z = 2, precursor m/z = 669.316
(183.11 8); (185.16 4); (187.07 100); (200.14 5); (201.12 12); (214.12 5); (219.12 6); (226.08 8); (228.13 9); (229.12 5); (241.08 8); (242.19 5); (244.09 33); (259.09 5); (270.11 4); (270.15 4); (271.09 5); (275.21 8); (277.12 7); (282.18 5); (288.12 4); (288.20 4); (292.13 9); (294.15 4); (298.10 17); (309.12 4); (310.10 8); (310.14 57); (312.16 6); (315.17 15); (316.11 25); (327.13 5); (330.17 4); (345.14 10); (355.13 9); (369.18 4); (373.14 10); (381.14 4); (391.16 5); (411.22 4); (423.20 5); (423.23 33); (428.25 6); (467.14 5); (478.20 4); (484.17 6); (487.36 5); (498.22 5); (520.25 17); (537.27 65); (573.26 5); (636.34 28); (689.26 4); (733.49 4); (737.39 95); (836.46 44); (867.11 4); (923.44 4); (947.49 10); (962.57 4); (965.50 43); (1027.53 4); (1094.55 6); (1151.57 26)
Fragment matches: 183.11 int VT-H2O | 187.07 b2 | 200.14 int NL-CO | 201.12 int VT | 214.12 int VN | 226.08 b3-H2O | 228.13 int NL | 229.12 int EV | 241.08 int EE-H2O | 244.09 b3 | 259.09 int EE | 277.12 int LM[Dioxidation] | 292.13 y2-H2O | 298.10 int EGE-H2O | 310.14 y2 | 312.16 int EVT-H2O | 315.17 int TVN | 316.11 int EGE | 330.17 int EVT | 345.14 a4 | 355.13 b4-H2O | 373.14 b4 | 391.16 int NLM[Dioxidation] | 423.23 y3 | 428.25 int TVNL | 484.17 b5-H2O | 520.25 y4-NH3 | 537.27 y4 | 636.34 y5 | 737.39 y6 | 836.46 y7 | 947.49 y8-H2O | 965.50 y8 | 1094.55 y9 | 1151.57 y10
Best hit: GEGEEVTVNLM[Dioxidation]K
Conf.: 90%
Chemical formula: C54H92N14O23S | Calculated mass: 1336.6180 Da | Bonds covered: 9 of 11 | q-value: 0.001 | Taxon: Chlorobaculum tepidum | Order not fixed by the main ion series: G1-E2, M11-K12

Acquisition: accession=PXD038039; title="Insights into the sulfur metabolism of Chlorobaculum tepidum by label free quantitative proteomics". Species: Chlorobaculum tepidum TLS. Conditions of this sample: material: extracellular sulfur globules; time: 40 hours post incubation. The proteins underwent trypsin digestion. Fragmented by HCD.